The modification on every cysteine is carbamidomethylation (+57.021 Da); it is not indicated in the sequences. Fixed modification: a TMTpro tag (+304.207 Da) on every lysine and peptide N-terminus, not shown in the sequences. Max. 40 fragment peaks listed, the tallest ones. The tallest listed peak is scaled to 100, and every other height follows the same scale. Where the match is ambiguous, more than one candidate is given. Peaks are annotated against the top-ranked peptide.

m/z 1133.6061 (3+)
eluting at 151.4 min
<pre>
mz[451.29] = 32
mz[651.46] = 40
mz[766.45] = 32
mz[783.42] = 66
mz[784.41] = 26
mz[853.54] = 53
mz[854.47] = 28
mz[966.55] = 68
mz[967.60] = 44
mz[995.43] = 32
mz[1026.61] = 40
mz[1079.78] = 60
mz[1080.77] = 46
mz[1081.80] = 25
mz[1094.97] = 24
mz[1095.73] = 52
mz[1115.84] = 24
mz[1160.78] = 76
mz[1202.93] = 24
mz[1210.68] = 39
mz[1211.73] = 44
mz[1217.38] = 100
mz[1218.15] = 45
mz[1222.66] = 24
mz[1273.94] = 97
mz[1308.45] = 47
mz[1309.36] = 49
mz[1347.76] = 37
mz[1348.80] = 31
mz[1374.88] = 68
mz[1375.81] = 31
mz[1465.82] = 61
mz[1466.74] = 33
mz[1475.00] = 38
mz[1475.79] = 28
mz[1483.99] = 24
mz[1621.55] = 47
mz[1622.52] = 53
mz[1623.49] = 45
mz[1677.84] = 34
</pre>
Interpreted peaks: 451.29 = y1, 651.46 = y3, 766.45 = y4, 853.54 = y5, 966.55 = y6, 1079.78 = y7, 1210.68 = y8, 1347.76 = y9, 1202.93 = y18++, 783.42 = b4, 995.43 = b6, 1222.66 = b8, 1677.84 = b12, 1026.61 = b15++, 1094.97 = b16++, 1160.78 = b17++, 1217.38 = b18++, 1273.94 = b19++, 1374.88 = b21++, 1475.00 = b23++, 1465.82 = b10 or b23-H2O++, 784.41 = b4 13C, 854.47 = y5 13C, 1080.77 = y7 13C, 1348.80 = y9 13C
Proposed sequence: ETTFPDQVQDLVFNLHMILSDTVK (prob. 99%)
Mods: only the fixed ones; Chemical formula: C141[13C]14H246N32[15N]4O46S; Calculated mass: 3397.8089 Da; Share of listed intensity explained: 67%; From protein: Dedicator of cytokinesis protein 7 (DOCK7, Q96N67); Organism: Homo sapiens; Measured neutral mass: 3397.796 Da; Residues the ladder does not order: E1-F4, P5-D6, Q7-V8, Q9-V12, F13-L15, T22-V23

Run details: The sample was sourced from Homo sapiens. Sample conditions: strain: HEK293A; material: cells; extract: streptavidin pulldown of biotinylated proteins; multiplexed conditions: Galphaq(Q209L)-TurboID, Galphaq(wild type)-TurboID, TurboID-CaaX control. Proteins were cut into peptides with trypsin. The instrument was Orbitrap Fusion, and the fragmentation method was CID. Low-resolution MS/MS; allow 0.5 m/z on fragment masses.